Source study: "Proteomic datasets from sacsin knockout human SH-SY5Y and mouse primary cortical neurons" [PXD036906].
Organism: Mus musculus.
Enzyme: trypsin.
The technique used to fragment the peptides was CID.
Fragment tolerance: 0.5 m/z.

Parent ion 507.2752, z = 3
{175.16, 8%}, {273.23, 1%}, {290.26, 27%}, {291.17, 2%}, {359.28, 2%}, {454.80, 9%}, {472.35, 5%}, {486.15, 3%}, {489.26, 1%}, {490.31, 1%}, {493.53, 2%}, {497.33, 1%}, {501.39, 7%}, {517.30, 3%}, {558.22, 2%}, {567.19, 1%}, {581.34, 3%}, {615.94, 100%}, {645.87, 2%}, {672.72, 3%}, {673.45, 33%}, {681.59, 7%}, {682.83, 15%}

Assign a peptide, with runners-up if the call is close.
(+229.16)-ESAPSGK(+229.16)DDR (very high, 98%)

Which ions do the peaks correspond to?
175.16: y1, 290.26: y2, 581.34: y9++, 359.28: b1, 517.30: b3, 615.94: b8++, 673.45: b9++, 501.39: prec-H2O+++

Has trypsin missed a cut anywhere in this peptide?
Uncut after K7; total 1.

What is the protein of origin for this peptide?
A-kinase anchor protein 5 (Akap5, D3YVF0), residues 280 to 289.

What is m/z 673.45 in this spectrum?
That peak, m/z 673.45, is b9++: the first 9 residues (ESAPSGKDD), charge 2+.